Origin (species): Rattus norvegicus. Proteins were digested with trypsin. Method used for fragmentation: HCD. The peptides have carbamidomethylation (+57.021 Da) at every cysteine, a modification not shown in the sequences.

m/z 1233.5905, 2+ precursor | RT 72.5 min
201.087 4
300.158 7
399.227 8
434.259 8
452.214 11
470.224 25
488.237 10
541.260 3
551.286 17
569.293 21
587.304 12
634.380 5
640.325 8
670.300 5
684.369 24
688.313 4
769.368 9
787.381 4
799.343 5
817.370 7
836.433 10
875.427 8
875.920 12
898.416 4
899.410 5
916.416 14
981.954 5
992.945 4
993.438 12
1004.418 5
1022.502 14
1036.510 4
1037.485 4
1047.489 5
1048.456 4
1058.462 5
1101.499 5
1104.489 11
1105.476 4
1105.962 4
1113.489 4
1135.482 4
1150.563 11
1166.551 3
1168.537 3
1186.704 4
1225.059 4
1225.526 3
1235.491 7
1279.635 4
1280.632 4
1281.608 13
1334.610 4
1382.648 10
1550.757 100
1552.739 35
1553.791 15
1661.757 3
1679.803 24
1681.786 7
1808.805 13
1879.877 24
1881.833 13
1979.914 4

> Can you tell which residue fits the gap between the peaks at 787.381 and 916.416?
The peaks are 129.035 apart, matching glutamate (E) with residue mass 129.043.

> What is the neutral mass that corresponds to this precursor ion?
(m/z − 1.00728) × 2 = 2465.166 Da.

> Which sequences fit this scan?
EAVSTVAEEPATMQWSDSLSTVK
P(correct): 99%

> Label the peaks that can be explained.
{"b2": 201.087, "b3": 300.158, "y4": 434.259, "b5-H2O": 470.224, "b5": 488.237, "b6-H2O": 569.293, "b6": 587.304, "y6": 634.380, "b7-H2O": 640.325, "b8-H2O": 769.368, "b8": 787.381, "y8": 836.433, "b9-H2O": 898.416, "b9": 916.416, "y9": 1022.502, "y10": 1150.563, "prec-NH3²⁺": 1225.059, "y11": 1281.608, "y12": 1382.648, "y14": 1550.757, "y15-H2O": 1661.757, "y15": 1679.803, "y16": 1808.805, "y17": 1879.877}